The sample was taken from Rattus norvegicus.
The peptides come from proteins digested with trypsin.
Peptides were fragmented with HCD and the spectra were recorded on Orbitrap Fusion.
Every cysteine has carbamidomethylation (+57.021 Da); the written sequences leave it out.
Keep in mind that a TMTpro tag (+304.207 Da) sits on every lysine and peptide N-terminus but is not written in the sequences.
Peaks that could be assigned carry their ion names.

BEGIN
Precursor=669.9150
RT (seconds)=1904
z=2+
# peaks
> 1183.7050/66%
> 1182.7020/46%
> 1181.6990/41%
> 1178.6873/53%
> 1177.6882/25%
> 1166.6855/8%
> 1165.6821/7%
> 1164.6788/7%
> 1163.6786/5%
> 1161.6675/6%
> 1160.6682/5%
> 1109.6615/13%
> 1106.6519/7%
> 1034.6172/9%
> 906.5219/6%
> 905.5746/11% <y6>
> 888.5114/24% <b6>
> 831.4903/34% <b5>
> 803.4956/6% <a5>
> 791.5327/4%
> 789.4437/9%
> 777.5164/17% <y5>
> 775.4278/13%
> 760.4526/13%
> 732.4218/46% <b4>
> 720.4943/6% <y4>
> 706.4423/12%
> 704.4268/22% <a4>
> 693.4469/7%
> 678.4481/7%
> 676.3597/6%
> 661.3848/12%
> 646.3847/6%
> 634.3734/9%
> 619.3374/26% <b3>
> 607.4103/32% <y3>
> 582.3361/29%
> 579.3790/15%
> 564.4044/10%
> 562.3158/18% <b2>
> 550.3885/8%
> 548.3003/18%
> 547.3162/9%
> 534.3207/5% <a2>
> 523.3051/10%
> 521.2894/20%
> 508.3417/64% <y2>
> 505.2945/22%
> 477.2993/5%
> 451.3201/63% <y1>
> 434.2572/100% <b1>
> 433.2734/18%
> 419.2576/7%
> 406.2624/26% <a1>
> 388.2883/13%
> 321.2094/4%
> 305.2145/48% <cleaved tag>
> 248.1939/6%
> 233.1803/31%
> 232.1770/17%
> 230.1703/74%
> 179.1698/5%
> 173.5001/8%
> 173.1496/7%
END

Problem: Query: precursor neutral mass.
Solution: 1337.815 Da = 2 × (m/z − 1.00728).

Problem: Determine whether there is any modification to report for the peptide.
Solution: None.

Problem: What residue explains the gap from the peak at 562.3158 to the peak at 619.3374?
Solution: Taking the difference yields 57.0216, in agreement with glycine (G), residue mass 57.0215.

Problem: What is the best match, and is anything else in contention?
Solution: EQGLVGK
ID confidence: 98%
Also possible: nothing close

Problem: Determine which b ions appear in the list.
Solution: b1, b2, b3, b4, b5 and b6.

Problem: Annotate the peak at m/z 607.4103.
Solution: m/z 607.4103: y3, the last 3 residues (VGK), charge 1+.

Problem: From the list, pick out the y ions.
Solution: y1, y2, y3, y4, y5 and y6.